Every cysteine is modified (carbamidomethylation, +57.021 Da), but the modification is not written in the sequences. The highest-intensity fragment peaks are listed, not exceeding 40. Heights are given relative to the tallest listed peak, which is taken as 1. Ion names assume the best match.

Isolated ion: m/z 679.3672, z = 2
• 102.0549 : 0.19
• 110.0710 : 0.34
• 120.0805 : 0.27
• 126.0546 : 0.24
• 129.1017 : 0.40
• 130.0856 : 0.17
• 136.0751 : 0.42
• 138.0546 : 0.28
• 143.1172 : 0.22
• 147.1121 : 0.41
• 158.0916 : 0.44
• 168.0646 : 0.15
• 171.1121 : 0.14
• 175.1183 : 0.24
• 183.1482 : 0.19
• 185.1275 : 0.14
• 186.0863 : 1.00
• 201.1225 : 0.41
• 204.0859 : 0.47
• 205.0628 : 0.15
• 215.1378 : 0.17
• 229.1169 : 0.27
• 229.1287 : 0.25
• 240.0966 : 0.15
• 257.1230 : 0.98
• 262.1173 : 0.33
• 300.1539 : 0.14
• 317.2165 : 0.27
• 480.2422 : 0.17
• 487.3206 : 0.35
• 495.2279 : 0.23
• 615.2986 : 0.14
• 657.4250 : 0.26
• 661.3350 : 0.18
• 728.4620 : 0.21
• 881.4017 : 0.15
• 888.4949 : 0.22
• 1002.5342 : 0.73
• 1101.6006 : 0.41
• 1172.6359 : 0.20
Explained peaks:
- y1-18, 129.10
- y1-17, 130.09
- internal AV-28, 143.12
- y1, 147.11
- a2, 158.09
- internal AV, 171.11
- internal IA, 185.13
- b2, 186.09
- a3, 229.13
- b3-17, 240.10
- b3, 257.12
- y3, 317.22
- y5, 487.32
- y7, 657.43
- y8, 728.46
- y9, 888.49
- y10, 1002.53
- y11, 1101.60
- y12, 1172.64
Plausible peptides:
1. NAAVNCAGIGIAVK: 0.99
PTMs: only the fixed ones | Elemental formula: C57H100N18O18S | Mass error: +1.1 ppm | Intensity explained: 57% | Backbone bonds with an ion: 9 of 13 | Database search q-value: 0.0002 | Neutral mass: 1356.720 Da | Specificity: one end was not made by the enzyme | Order taken from the database: N1-A2, G8-I9, G10-I11, A12-V13

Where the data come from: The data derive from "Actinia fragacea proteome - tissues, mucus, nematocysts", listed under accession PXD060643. The origin of the sample is Actinia fragacea. The protease here was trypsin. MS/MS acquired on Q Exactive HF.